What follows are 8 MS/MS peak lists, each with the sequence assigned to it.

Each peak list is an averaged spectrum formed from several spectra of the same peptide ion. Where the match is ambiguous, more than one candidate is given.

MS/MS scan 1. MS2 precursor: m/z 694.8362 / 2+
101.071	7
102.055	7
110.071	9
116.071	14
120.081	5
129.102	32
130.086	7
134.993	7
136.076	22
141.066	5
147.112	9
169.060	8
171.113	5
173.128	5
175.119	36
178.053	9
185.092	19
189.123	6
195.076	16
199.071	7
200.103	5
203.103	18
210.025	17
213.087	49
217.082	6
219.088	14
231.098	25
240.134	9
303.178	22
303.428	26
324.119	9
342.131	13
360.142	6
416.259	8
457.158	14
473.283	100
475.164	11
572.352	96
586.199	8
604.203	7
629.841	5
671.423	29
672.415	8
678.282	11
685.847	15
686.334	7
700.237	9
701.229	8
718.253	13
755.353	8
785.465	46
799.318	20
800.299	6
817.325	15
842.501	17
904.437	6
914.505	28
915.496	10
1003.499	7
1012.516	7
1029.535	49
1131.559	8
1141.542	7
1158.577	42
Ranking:
  TS(+42.01)EDENVVGLQR | 0.99
Molecular formula: C56H93N17O24
Calculated mass: 1387.6579 Da
Assigned peaks:
175.12	y1
303.18	y2
416.26	y3
473.28	y4
572.35	y5
671.42	y6
785.47	y7
914.51	y8
1029.54	y9
1158.58	y10
231.10	b2
360.14	b3
475.16	b4
604.20	b5
718.25	b6
817.33	b7
1012.52	y9-NH3
1141.54	y10-NH3
213.09	b2-H2O
342.13	b3-H2O
457.16	b4-H2O
586.20	b5-H2O
700.24	b6-H2O
701.23	b6-NH3
799.32	b7-H2O
800.30	b7-NH3
203.10	a2
171.11	int GL
101.07	Imm-Q
102.06	Imm-E
672.42	y6 M+1
915.50	y8 M+1

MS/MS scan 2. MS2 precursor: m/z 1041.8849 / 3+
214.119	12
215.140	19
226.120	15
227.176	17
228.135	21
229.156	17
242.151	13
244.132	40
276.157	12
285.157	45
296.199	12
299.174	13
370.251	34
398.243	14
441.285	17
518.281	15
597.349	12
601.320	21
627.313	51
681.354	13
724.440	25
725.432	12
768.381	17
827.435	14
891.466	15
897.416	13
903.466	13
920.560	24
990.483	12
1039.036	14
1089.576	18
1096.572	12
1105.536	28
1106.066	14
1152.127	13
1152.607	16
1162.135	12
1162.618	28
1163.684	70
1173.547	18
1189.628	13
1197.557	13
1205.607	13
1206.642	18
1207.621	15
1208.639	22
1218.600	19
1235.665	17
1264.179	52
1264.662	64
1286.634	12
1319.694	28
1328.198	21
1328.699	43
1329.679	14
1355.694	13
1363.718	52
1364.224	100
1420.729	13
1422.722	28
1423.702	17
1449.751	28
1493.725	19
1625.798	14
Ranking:
  AGVGIAQGFLFARPLPIEIFEESYLEEK | 0.99
Molecular formula: C147H223N33O42
Calculated mass: 3122.6328 Da
Source protein: Probable cyclic di-GMP phosphodiesterase PdeK (pdeK, P37649)
Protein's organism: Escherichia coli
Assigned peaks:
276.16	y2
518.28	y4
681.35	y5
768.38	y6
897.42	y7
1173.55	y9
1286.63	y10
1625.80	y13
1162.14	y19^2
1235.67	y20^2
1264.18	y21^2
1328.20	y22^2
1363.72	y23^2
228.14	b3
285.16	b4
398.24	b5
597.35	b7
1096.57	y18-H2O^2
1319.69	y22-NH3^2
370.25	a5
214.12	int GVG
242.15	int GIA
1162.62	y19^2 M+1
1264.66	y21^2 M+1
1328.70	y22^2 M+1
1364.22	y23^2 M+1

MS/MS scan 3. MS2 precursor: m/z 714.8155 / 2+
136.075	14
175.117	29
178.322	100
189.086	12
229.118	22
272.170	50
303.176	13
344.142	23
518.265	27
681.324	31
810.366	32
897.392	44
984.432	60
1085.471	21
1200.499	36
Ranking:
  LDDTSSEF(+15.99)NTQR | 0.99
Molecular formula: C57H89N17O26
Calculated mass: 1427.6165 Da
Source protein: Succinate dehydrogenase flavoprotein subunit (sdhA, P0AC41)
Protein's organism: Escherichia coli
Assigned peaks:
175.12	y1
303.18	y2
518.27	y4
681.32	y5
810.37	y6
897.39	y7
984.43	y8
1085.47	y9
1200.50	y10
229.12	b2
344.14	b3
189.09	int TS

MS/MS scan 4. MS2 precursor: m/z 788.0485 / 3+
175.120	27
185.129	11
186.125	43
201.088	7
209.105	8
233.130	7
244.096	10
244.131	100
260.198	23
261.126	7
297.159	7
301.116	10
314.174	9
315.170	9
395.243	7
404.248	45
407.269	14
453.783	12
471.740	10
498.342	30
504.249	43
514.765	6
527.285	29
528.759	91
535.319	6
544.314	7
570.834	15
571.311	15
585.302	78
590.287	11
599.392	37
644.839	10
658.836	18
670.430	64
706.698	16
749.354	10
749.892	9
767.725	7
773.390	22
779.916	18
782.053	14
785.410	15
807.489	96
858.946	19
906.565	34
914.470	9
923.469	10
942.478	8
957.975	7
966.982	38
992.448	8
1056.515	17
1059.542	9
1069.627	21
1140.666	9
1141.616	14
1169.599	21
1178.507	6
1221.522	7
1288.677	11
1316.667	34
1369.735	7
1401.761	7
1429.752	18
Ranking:
  AE(+43.99)GKSEFAENDAYVHATPLIR | 0.95
Molecular formula: C103H156N28O36
Calculated mass: 2361.1237 Da
Source protein: Dihydrolipoyllysine-residue acetyltransferase component of pyruvate dehydrogenase complex (aceF, P06959)
Protein's organism: Escherichia coli
Assigned peaks:
175.12	y1
498.34	y4
599.39	y5
670.43	y6
807.49	y7
404.25	y7^2
906.57	y8
453.78	y8^2
1069.63	y9
535.32	y9^2
1140.67	y10
570.83	y10^2
1369.74	y12
749.89	y13^2
785.41	y14^2
858.95	y15^2
923.47	y16^2
966.98	y17^2
1059.54	y19^2
706.70	y19^3
395.24	y7-H2O^2
914.47	y16-H2O^2
957.98	y17-H2O^2
782.05	parent-H2O^3
186.13	int GK
201.09	int AE
209.11	int HA
244.10	int EN
301.12	int NDA

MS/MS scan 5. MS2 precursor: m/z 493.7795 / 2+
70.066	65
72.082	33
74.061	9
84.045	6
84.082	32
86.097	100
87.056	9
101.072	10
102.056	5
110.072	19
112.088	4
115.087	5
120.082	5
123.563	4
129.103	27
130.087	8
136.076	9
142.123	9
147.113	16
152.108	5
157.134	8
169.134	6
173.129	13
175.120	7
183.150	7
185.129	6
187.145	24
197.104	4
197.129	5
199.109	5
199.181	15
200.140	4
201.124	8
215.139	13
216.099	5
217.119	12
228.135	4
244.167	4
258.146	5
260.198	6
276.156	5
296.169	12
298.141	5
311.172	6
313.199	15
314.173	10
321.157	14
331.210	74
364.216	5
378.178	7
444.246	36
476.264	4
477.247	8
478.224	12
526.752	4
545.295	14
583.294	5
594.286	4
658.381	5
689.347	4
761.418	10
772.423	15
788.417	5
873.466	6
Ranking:
  LTNLTPAEK | 0.99
Molecular formula: C43H75N11O15
Calculated mass: 985.5444 Da
Assigned peaks:
147.11	y1
276.16	y2
444.25	y4
545.30	y5
658.38	y6
772.42	y7
873.47	y8
215.14	b2
129.10	y1-H2O
130.09	y1-NH3
258.15	y2-H2O
197.13	b2-H2O
311.17	b3-H2O
187.15	a2
298.14	int PAE
70.07	Imm-P
74.06	Imm-T
84.05	Imm-E-H2O
84.08	Imm-K-NH3
86.10	Imm-L/I
87.06	Imm-N
102.06	Imm-E

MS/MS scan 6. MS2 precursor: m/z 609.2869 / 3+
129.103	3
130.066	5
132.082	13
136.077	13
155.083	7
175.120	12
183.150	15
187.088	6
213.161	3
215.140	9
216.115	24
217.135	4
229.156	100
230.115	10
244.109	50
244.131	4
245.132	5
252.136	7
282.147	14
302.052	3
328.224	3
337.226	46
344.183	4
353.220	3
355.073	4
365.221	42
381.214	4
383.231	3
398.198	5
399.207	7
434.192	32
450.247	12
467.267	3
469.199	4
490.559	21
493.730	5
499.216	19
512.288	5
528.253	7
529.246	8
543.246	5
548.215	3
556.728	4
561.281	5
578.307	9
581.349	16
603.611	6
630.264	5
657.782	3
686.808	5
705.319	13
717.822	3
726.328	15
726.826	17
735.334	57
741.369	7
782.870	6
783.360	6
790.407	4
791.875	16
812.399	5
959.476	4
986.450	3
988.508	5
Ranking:
  GWLPLFDFAYQGFAR, carrying a potassium ion in place of a proton (+37.956 Da) at an undetermined site | 0.99
Source protein: Aspartate aminotransferase (aspC, P00509)
Protein's organism: Escherichia coli
Assigned peaks:
175.12	y1
450.25	y4
578.31	y5
741.37	y6
812.40	y7
959.48	y8
556.73	y9^2
630.26	y10^2
686.81	y11^2
735.33	y12^2
490.56	y12^3
791.88	y13^2
528.25	y13^3
244.11	b2
561.28	y5-NH3
398.20	y7-NH3^2
548.22	y9-NH3^2
726.33	y12-H2O^2
726.83	y12-NH3^2
782.87	y13-H2O^2
783.36	y13-NH3^2
216.12	a2
603.61	parent-NH3^3
136.08	Imm-Y

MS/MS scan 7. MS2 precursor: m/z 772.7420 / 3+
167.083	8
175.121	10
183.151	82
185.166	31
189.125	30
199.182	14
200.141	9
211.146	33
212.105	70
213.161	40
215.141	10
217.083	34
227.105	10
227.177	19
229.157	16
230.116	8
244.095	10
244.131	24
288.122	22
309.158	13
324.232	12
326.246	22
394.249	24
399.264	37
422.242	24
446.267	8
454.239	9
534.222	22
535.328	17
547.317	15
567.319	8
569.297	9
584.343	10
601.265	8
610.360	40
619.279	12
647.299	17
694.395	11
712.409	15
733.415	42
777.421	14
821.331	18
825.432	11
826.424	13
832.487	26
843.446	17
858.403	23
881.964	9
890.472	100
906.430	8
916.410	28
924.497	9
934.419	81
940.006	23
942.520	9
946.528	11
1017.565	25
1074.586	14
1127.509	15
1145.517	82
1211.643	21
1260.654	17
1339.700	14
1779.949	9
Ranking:
  QQTILQMVIDQ(+0.98)GQVSVTDLAK | 0.85
Molecular formula: C99H170N26O35S
Calculated mass: 2315.2043 Da
Source protein: Uncharacterized HTH-type transcriptional regulator YciT (yciT, P76034)
Protein's organism: Escherichia coli
Assigned peaks:
446.27	y4
547.32	y5
733.42	y7
832.49	y8
1017.57	y10
584.34	b5
712.41	b6
843.45	b7
942.52	b8
200.14	y2-H2O
454.24	b4-NH3
567.32	b5-NH3
694.40	b6-H2O
825.43	b7-H2O
826.42	b7-NH3
924.50	b8-H2O

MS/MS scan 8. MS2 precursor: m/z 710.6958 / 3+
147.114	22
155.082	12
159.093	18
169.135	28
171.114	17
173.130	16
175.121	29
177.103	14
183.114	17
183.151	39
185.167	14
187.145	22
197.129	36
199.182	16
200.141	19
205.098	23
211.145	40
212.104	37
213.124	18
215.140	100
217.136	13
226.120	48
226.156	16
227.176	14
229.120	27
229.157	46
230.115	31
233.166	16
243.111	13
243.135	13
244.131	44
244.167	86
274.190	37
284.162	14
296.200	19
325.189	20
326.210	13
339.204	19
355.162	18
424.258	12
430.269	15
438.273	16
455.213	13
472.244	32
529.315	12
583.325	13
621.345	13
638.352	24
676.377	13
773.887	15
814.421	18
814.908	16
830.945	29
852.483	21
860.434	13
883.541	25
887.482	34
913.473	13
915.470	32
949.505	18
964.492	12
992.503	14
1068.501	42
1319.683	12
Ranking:
  FGGQILDTVDIENYISVPK and a sodium ion in place of a proton (+21.982 Da), position not fixed by the fragments | 0.90
Source protein: Alkyl hydroperoxide reductase subunit F (ahpF, P35340)
Protein's organism: Escherichia coli
Assigned peaks:
147.11	y1
244.17	y2
430.27	y4
949.51	y8
814.42	y14^2
205.10	b2
1068.50	b10
226.16	y2-H2O
326.21	y3-NH3
177.10	a2

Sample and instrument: The sample was prepared from Escherichia coli. The peptide ions were fragmented by HCD.